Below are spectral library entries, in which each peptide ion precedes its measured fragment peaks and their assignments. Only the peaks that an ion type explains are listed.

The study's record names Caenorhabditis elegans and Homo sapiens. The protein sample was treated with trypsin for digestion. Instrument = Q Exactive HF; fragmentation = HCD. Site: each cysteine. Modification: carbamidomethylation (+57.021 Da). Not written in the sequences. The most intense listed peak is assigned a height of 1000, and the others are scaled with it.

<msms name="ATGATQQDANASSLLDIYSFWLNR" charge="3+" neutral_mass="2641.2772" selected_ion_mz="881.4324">
<productMz>186.087 199.180 201.123 212.103 227.176 229.118 230.112 272.135 273.156 289.161 301.148 342.202 372.150 384.187 385.221 402.245 421.186 429.233 512.247 530.254 571.297 584.250 588.324 640.302 641.289 658.312 735.392 773.342 822.423 826.364 844.371 940.407 941.394 958.414 968.464 985.487 1011.453 1012.440 1029.454 1098.572 1185.512 1203.518 1213.597 1298.594 1326.677 1544.721</productMz>
<y>42 51 169 140 46 75 102 114 54 279 101 141 46 64 44 233 53 68 70 77 58 49 417 60 56 99 318 113 685 75 91 41 56 144 67 1000 65 63 147 333 183 47 640 52 238 75</y>
<assignment>"internal-AN" "internal-LL-CO" "internal-SL" "b3-H2O+" "internal-LL" "internal-LD" "b3+" "y2-NH3+" "a4+" "y2+" "b4+" "internal-LLD" "internal-QQD" "b5-H2O+" "y3-NH3+" "y3+" "internal-SFW" "internal-SLLD" "b6-H2O+" "b6+" "y4-NH3+" "internal-YSFW" "y4+" "b7-H2O+" "b7-NH3+" "b7+" "y5+" "b8+" "y6+" "b9-H2O+" "b9+" "b10-H2O+" "b10-NH3+" "b10+" "y7-NH3+" "y7+" "b11-H2O+" "b11-NH3+" "b11+" "y8+" "b13-H2O+" "b13+" "y9+" "b14-H2O+" "y10+" "b16+"</assignment>
</msms>
Estimated probability: 99%

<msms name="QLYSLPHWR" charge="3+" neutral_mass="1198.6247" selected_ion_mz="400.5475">
<productMz>84.044 86.096 101.071 110.071 136.075 158.093 159.091 173.128 175.119 201.122 214.155 223.107 224.139 233.091 235.119 251.102 298.159 361.198 474.232 498.256 595.306 795.421</productMz>
<y>78 1000 28 194 469 32 91 132 364 39 43 45 64 26 42 42 33 87 35 92 252 22</y>
<assignment>"imm. Q-NH3" "imm. L/I" "a1+" "imm. H" "imm. Y" "y1-NH3+" "imm. W" "internal-SL-CO" "y1+" "internal-SL" "a2+" "internal-YS-CO" "b2-H2O+" "internal-YS-H2O" "internal-PH" "internal-YS" "y4++" "y2+" "b4-H2O+" "y3+" "y4+" "y6+"</assignment>
</msms>
Estimated probability: 99%

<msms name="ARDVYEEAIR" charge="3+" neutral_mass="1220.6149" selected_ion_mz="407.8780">
<productMz>86.096 102.055 136.076 158.093 175.119 211.120 271.177 288.203 343.171 359.239 414.247 442.241 470.272 488.282 577.307 599.316 605.303 617.323 706.356 734.349</productMz>
<y>616 397 1000 73 539 44 47 157 274 261 144 397 59 238 86 110 161 120 50 49</y>
<assignment>"imm. L/I" "imm. E" "imm. Y" "y1-NH3+" "y1+" "b2-NH3+" "y2-NH3+" "y2+" "b3+" "y3+" "a4+" "b4+" "y4-H2O+" "y4+" "a5+" "y5-H2O+" "b5+" "y5+" "a6+" "b6+"</assignment>
</msms>
Estimated probability: 99%